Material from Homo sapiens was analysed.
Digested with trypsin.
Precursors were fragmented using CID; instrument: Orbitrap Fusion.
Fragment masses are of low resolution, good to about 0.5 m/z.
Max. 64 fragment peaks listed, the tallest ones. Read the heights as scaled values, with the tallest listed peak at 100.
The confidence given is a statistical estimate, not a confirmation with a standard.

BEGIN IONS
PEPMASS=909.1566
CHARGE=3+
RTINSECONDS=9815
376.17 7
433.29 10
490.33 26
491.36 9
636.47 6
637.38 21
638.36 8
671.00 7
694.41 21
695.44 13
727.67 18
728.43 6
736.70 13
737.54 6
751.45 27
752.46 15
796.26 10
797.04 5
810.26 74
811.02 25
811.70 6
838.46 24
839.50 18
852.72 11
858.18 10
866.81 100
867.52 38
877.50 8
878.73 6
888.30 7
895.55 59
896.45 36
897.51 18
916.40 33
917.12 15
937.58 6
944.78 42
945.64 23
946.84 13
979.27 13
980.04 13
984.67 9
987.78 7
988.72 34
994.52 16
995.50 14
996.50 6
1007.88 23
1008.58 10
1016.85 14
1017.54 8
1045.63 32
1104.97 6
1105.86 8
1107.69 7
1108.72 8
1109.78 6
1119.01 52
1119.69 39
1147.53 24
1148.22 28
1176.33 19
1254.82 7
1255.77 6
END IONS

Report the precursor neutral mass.
2724.448 Da, found by subtracting 1.00728 from the m/z and multiplying the difference by 3.

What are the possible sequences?
(+229.16)-ELIC(+57.02)HNQFSLFLVGSGGFGGK(+229.16), 0.99

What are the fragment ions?
433.29 y2
490.33 y3
637.38 y4
694.41 y5
751.45 y6
838.46 y7
895.55 y8
994.52 y9
1107.69 y10
1254.82 y11
636.47 b8^2
736.70 b10^2
810.26 b11^2
866.81 b12^2
916.40 b13^2
944.78 b14^2
1016.85 b16^2
1119.01 b18^2
1147.53 b19^2
877.50 y8-H2O
491.36 y3 isotope
638.36 y4 isotope
752.46 y6 isotope
896.45 y8 isotope
1255.77 y11 isotope